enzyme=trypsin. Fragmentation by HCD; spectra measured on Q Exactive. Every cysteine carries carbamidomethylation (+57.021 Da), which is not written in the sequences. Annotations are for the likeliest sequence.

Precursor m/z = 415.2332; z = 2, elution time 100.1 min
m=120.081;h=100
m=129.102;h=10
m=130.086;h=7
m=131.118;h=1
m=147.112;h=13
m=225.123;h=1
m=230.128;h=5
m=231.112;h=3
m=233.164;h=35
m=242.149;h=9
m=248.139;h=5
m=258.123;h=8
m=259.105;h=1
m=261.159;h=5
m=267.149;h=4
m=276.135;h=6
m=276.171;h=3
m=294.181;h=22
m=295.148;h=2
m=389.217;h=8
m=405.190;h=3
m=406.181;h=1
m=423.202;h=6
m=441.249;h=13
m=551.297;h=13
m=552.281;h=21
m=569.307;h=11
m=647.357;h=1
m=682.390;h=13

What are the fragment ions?
y1 +K at 147.112 | y2 +F at 294.181 | y3 +F at 441.249 | y5 +AG at 569.307 | y6 +I at 682.390 | b2 +FI at 261.159 | b4 +AG at 389.217 | y1-H2O at 129.102 | y1-NH3 at 130.086 | y2-H2O at 276.171 | y5-NH3 at 552.281 | a2 at 233.164 | int. IAG at 242.149 | int. AGF at 276.135 | int. AGFF at 423.202 | F immonium at 120.081

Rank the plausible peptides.
FIAGFFK
Probability correct: 99%

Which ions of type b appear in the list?
b2 and b4.

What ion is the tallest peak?
That's F immonium at m/z 120.081, in other words the immonium ion of phenylalanine.

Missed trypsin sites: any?
None present.